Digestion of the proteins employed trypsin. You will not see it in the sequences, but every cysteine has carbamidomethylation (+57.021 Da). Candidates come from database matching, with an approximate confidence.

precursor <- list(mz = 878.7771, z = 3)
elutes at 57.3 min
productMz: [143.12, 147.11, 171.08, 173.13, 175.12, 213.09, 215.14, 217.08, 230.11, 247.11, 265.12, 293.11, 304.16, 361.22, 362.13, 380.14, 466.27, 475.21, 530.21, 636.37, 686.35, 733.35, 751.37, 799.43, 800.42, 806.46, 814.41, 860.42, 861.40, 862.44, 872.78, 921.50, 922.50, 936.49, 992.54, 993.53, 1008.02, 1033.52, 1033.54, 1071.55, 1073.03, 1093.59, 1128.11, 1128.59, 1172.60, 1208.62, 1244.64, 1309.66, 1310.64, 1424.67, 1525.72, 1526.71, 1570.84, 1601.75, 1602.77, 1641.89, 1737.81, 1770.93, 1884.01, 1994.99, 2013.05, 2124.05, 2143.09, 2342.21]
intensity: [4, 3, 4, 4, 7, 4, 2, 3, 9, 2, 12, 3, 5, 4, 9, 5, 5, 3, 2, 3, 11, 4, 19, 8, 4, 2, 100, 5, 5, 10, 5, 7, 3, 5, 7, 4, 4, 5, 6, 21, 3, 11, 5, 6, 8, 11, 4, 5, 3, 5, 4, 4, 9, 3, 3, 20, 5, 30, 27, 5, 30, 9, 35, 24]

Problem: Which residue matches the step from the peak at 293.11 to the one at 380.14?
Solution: Observed 87.03, residue mass 87.03, matched to serine (S).

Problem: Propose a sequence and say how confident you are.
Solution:
1) EYSIEEIEAGRIPNPHLGPVEER, 99%

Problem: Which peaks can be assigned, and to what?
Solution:
175.12	y1
265.12	a2
293.11	b2
304.16	y2
362.13	b3-H2O
380.14	b3
475.21	b4-H2O
686.35	y6
799.43	y7
872.78	precursor-H2O(3+)
936.49	y8
1033.54	y9
1071.55	y19(2+)
1128.11	y20(2+)
1244.64	y11
1570.84	y14
1641.89	y15
1770.93	y16
1884.01	y17
2013.05	y18
2342.21	y21